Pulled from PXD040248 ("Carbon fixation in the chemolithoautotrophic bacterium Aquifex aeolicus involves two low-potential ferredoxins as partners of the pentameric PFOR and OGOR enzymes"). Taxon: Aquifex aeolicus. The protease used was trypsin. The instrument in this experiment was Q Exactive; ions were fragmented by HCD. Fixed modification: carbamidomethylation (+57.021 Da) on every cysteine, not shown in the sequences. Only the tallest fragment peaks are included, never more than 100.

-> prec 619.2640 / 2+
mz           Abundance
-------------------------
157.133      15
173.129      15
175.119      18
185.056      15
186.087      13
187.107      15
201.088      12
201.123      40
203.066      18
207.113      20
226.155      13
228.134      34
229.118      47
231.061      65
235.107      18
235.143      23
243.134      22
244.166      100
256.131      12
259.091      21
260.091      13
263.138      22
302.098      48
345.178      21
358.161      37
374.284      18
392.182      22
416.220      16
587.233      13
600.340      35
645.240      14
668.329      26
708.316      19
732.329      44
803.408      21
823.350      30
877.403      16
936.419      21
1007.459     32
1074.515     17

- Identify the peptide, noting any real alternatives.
  DDALDYEGDPK - 0.99

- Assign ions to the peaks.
  244.17 [y2], 416.22 [y4], 708.32 [y6], 823.35 [y7], 936.42 [y8], 1007.46 [y9], 231.06 [b2], 302.10 [b3], 226.16 [y2-H2O], 203.07 [a2], 392.18 [internal LDY]